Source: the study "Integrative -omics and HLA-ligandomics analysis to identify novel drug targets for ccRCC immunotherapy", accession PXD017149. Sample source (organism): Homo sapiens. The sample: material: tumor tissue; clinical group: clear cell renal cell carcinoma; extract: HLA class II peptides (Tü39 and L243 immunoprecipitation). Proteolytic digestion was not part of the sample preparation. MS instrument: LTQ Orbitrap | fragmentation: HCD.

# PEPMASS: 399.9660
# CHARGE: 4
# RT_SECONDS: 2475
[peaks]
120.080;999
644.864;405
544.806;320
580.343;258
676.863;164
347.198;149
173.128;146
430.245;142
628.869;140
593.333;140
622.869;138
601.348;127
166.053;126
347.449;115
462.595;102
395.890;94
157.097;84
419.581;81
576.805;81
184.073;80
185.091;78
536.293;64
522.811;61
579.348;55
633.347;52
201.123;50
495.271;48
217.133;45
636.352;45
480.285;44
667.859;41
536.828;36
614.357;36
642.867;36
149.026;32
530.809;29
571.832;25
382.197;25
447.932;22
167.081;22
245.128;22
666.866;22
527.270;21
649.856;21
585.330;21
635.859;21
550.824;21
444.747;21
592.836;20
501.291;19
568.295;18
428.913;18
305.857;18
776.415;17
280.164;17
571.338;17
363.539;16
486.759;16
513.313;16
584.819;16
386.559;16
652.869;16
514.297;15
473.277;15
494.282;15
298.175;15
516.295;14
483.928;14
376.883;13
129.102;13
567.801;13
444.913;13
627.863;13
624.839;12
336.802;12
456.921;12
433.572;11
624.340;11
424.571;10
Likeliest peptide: FPSIVGRPRHQGVM(+15.99)
Confidence: 99%
Alternatives: none in contention
Calculated mass: 1595.8355 Da | Mass error: -0.4 ppm | Intensity explained: 49% | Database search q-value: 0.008 | Neutral mass: 1595.835 Da | Order not fixed by the main ion series: G6-G12
Peak labels: imm. F (120.08) | y12-CH4SO(2+) (644.86) | y10-CH4SO(2+) (544.81) | y12(2+) (676.86) | y11-CH4SO(2+) (601.35) | y1 (166.05) | y10(2+) (576.81) | y11(2+) (633.35) | y2-CH4SO (201.12) | y9-CH4SO(2+) (495.27) | a2 (217.13) | y12-H2O(2+) (667.86) | b2 (245.13) | b12(2+) (666.87) | y9(2+) (527.27) | y10-NH3(2+) (568.30) | y7-CH4SO (776.42) | internal PSI-H2O (280.16) | internal PSI (298.18) | y13(3+) (483.93) | b12(3+) (444.91) | y11-NH3(2+) (624.84)